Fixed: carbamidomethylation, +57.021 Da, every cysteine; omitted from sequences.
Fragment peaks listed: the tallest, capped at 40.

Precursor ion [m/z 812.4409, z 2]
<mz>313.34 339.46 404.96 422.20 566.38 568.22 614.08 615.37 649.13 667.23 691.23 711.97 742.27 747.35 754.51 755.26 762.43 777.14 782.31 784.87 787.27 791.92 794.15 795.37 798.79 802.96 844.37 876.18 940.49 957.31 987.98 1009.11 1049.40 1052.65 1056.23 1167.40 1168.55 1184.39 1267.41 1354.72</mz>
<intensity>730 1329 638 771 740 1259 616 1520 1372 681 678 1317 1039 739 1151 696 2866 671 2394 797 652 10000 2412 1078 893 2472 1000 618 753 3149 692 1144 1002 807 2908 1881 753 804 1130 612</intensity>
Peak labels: 422.20 b(5)-H2O, 568.22 b(6), 615.37 y(5), 649.13 b(7)-H2O or y(11)++, 667.23 b(7), 844.37 y(7), 876.18 b(9)-H2O, 940.49 y(8)-NH3, 957.31 y(8), 1056.23 y(9), 1167.40 y(10)-NH3, 1168.55 y(10)-NH3 13C, 1184.39 y(10), 1267.41 b(12)-H2O, 1354.72 y(12)
Putative peptide: TPAGLQVLNDYLADK[+6.0201]
Probability: 0.99
Modified residues: a heavy SILAC label on K15
Elemental formula: C66[13C]6H116N18O24
Calculated monoisotopic mass: 1622.8611 Da
Precursor mass error: +3.8 ppm
Intensity explained: 34%
Backbone bonds with an ion: 6 of 14
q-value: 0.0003
Order not fixed by the main ion series: T1-A3, G4-L5, N9-D10, Y11-K15

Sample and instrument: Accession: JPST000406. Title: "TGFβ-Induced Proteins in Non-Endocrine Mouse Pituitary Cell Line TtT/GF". The sample derives from Mus musculus. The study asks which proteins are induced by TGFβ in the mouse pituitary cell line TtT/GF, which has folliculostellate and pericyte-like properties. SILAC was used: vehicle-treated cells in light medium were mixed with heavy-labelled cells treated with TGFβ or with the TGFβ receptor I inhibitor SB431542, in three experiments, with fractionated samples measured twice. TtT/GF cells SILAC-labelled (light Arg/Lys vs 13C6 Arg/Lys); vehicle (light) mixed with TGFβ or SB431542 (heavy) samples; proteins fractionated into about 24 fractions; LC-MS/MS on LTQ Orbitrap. Recorded for this sample: strain: TtT/GF; material: cultured cells; silac mix: vehicle (light) and SB431542 TGFβ receptor I inhibitor (heavy); fraction: fraction 3. Enzyme: trypsin. Measured on LTQ Orbitrap. Low-resolution MS/MS; allow 0.5 m/z on fragment masses.